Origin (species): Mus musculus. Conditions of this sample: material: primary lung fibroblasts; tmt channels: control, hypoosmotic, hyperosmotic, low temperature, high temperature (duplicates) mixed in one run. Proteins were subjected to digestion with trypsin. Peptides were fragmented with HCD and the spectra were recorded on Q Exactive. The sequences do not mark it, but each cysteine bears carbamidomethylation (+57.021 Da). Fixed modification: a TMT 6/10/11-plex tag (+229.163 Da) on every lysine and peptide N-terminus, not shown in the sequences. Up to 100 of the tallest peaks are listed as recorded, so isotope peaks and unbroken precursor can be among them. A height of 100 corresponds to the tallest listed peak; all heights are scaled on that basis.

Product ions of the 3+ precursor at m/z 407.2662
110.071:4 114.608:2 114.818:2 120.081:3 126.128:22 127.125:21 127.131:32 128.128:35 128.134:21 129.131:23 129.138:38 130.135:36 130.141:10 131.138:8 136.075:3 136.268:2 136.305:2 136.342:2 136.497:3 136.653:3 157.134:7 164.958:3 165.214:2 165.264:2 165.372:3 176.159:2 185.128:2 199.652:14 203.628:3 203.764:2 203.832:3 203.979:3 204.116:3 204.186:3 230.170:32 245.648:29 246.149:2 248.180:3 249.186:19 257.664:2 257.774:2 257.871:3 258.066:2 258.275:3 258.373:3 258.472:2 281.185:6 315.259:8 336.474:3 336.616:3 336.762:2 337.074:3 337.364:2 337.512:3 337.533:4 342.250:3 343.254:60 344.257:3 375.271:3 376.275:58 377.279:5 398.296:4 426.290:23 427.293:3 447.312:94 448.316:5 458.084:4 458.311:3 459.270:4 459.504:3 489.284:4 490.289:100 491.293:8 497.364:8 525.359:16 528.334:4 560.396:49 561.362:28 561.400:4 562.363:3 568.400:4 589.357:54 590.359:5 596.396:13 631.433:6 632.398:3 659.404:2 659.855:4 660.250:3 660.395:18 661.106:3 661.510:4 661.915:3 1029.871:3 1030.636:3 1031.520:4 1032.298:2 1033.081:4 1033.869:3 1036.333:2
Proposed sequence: LM(ox)VALAK
Posterior probability: 99%
PTMs: oxidation on M2
Elemental formula: C50[13C]8H104N10[15N]2O13S
Precursor mass error: -0.6 ppm
From protein: Annexin A2 (Anxa2, P07356)
Location: 170-176
Protein's organism: Mus musculus
Observed mass: 1218.777 Da
Order taken from the database: none
Fragment annotation:
* 126.128 = tag reporter
* 127.125 = tag reporter
* 127.131 = tag reporter
* 128.128 = tag reporter
* 128.134 = tag reporter
* 129.131 = tag reporter
* 129.138 = tag reporter
* 130.135 = tag reporter
* 130.141 = tag reporter
* 131.138 = tag reporter
* 157.134 = internal AL-CO
* 185.128 = internal AL
* 230.170 = tag ion
* 315.259 = a1
* 343.254 = b1
* 344.257 = b1 13C
* 376.275 = y1
* 377.279 = y1 13C
* 426.290 = b2-CH4SO
* 427.293 = b2-CH4SO 13C
* 447.312 = y2
* 448.316 = y2 13C
* 490.289 = b2
* 491.293 = b2 13C
* 525.359 = b3-CH4SO
* 560.396 = y3
* 561.362 = a3
* 561.400 = y3 13C
* 562.363 = a3 13C
* 589.357 = b3
* 590.359 = b3 13C
* 596.396 = b4-CH4SO
* 631.433 = y4
* 632.398 = a4
* 660.395 = b4